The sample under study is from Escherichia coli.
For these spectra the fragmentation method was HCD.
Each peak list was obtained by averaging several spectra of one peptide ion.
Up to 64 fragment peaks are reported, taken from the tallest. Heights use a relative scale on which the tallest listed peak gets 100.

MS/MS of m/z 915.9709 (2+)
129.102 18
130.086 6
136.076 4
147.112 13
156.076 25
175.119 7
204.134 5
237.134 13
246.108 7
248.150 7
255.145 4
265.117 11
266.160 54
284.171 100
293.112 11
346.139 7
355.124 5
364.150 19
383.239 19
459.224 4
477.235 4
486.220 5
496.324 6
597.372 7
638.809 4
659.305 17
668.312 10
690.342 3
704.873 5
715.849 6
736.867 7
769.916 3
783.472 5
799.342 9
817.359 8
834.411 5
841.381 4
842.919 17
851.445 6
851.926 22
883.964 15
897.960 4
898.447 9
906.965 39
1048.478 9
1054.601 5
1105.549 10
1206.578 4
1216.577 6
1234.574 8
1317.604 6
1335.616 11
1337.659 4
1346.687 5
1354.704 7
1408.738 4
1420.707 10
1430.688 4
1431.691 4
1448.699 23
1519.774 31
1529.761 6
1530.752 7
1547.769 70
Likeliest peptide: EYAIANDRDSVTLVHK
Confidence in the match: 0.99
Close rivals: none found
Formula: C79H127N23O27
Bond coverage: 11 of 15
Protein match: Isocitrate dehydrogenase [NADP] (icd, P08200)
Residues: 215-230
Order taken from the database: A5-D7, R8-D9, S10-V11
Labelled peaks:
y1-H2O	129.102
y1-NH3	130.086
Imm-Y	136.076
y1	147.112
int(VH)	237.134
a2	265.117
y2-H2O	266.160
y2	284.171
b2	293.112
b3-H2O	346.139
b3	364.150
y3	383.239
b4-H2O	459.224
b4	477.235
y4	496.324
y5	597.372
b12-H2O 2+	659.305
b12 2+	668.312
b13-H2O 2+	715.849
y14 2+	769.916
y7	783.472
b15-NH3 2+	834.411
b15 2+	842.919
y15 2+	851.445
parent-H2O 2+	906.965
b9	1048.478
y9	1054.601
a11	1206.578
b11	1234.574
b12-H2O	1317.604
b12	1335.616
y12	1354.704
a13	1420.707
b13-H2O	1430.688
b13-H2O M+1	1431.691
b13	1448.699
a14	1519.774
b14-H2O	1529.761
b14-NH3	1530.752
b14	1547.769